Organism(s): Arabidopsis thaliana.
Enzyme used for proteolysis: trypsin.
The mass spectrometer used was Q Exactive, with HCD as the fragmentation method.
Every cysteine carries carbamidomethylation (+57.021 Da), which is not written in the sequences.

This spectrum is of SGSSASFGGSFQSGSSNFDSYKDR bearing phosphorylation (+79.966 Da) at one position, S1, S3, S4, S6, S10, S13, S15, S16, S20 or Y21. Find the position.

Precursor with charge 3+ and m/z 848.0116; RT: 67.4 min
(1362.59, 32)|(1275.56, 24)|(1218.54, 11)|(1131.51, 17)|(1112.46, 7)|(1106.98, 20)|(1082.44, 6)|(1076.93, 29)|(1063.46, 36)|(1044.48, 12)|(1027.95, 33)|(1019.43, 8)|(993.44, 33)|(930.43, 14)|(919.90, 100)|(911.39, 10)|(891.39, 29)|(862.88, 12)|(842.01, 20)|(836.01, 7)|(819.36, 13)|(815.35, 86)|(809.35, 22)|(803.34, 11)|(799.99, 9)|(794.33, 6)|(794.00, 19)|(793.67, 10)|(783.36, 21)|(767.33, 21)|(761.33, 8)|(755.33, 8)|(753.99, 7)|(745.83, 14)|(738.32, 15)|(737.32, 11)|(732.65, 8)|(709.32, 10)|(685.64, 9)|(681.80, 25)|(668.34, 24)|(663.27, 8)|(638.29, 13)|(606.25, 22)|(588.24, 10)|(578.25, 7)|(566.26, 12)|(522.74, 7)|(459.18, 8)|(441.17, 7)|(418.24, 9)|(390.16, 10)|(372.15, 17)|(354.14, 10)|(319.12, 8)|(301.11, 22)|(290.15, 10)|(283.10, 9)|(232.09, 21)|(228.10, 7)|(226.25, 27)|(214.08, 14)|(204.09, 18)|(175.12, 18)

Take b4 at 319.12, b5 at 390.16 and y19 2+ at 1076.93: this evidence fits S6 and not S4. ion(s): b3 at 232.09, b5 at 390.16 and y19 2+ at 1076.93 | fits: S6 | does not fit: S3. y16 2+ at 891.39, y17 2+ at 919.90 and y18 2+ at 993.44 will fit S6 but will not fit S10. Site assignment: S6 (SGSSAS(+79.97)FGGSFQSGSSNFDSYKDR).

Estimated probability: 0.99
Fragment matches: y1 at 175.12 | b3-H2O at 214.08 | b3 at 232.09 | y2 at 290.15 | b4-H2O at 301.11 | b4 at 319.12 | b5-H2O at 372.15 | b5 at 390.16 | y3 at 418.24 | b6-H3PO4 at 459.18 | y8 2+ at 522.74 | y9 2+ at 566.26 | b7-H3PO4 at 606.25 | y11 2+ at 638.29 | b8-H3PO4 at 663.27 | y5 at 668.34 | y12 2+ at 681.80 | y13-NH3 2+ at 737.32 | y13 2+ at 745.83 | y6 at 783.36 | y22 3+ at 799.99 | prec-H3PO4 3+ at 815.35 | y14 2+ at 819.36 | prec-H2O 3+ at 842.01 | y15 2+ at 862.88 | y16 2+ at 891.39 | y17-NH3 2+ at 911.39 | y17 2+ at 919.90 | y7 at 930.43 | y18 2+ at 993.44 | y19-H3PO4 2+ at 1027.95 | y8 at 1044.48 | y20-H3PO4 2+ at 1063.46 | y19 2+ at 1076.93 | b12-H3PO4 at 1082.44 | y21-H3PO4 2+ at 1106.98 | y20 2+ at 1112.46 | y9 at 1131.51 | y10 at 1218.54 | y11 at 1275.56 | y12 at 1362.59